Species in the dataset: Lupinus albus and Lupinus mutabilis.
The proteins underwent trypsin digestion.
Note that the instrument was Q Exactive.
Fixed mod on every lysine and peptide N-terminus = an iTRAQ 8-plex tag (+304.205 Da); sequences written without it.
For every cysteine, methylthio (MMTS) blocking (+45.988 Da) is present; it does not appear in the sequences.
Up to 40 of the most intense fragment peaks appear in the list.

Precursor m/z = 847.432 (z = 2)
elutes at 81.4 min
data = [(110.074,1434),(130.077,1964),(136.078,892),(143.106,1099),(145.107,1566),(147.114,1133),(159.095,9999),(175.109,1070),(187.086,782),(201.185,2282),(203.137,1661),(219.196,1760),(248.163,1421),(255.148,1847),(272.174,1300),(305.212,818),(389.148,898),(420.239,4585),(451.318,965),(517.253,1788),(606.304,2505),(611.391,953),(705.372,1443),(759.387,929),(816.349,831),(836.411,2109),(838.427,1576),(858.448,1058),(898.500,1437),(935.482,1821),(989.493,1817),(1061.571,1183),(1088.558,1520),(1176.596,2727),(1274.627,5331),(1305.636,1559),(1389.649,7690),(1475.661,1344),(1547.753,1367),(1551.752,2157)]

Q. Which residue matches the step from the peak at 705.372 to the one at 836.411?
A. The step is 131.039; methionine (M) has residue mass 131.040 and matches it.

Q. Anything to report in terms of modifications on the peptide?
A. No, none.

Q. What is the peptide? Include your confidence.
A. DGEVMVIEMNPR, 99%

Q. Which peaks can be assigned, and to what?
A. 272.174: y2 +PR | 517.253: y4 +MN | 759.387: y6 +IE | 858.448: y7 +V | 989.493: y8 +M | 1088.558: y9 +V | 1274.627: y11 +GE | 420.239: b1 +D | 606.304: b3 +GE | 705.372: b4 +V | 836.411: b5 +M | 935.482: b6 +V | 255.148: y2-NH3 | 838.427: precursor-H2O++ | 305.212: tag ion

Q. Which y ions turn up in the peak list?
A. y2, y4, y6, y7, y8, y9 and y11.

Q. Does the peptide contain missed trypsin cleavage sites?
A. The peptide contains none.

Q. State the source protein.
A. Carbamoyl phosphate synthase arginine-specific large chain, chloroplastic (Lalb_Chr14g0374811, A0A6A5NNU8, Lupinus albus), residues 374 to 385; number of other genes with the same peptide: 5.

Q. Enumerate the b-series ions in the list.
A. b1, b3, b4, b5 and b6.